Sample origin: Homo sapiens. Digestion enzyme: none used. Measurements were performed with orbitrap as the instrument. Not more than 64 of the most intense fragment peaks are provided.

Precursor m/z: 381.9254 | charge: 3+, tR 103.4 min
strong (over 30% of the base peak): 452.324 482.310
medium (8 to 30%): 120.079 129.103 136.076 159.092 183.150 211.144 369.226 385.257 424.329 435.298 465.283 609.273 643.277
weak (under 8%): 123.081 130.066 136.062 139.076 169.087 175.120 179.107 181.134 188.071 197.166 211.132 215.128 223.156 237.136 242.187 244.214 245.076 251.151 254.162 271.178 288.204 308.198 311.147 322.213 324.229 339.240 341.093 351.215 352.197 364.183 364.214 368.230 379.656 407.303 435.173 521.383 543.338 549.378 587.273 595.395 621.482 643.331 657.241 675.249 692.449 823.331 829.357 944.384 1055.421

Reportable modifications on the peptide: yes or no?
None.

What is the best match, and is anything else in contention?
KLPLPLPPRL - 0.99

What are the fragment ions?
288.204 = y2; 385.257 = y3; 482.310 = y4; 595.395 = y5; 692.449 = y6; 242.187 = b2; 339.240 = b3; 452.324 = b4; 549.378 = b5; 271.178 = y2-NH3; 368.230 = y3-NH3; 465.283 = y4-NH3; 322.213 = b3-NH3; 435.298 = b4-NH3; 424.329 = a4; 521.383 = a5; 183.150 = int. LP-CO; 211.144 = int. LP; 254.162 = int. PR; 308.198 = int. PLP; 324.229 = int. LPL; 351.215 = int. PPR

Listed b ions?
b2, b3, b4 and b5.

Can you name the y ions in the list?
y2, y3, y4, y5 and y6.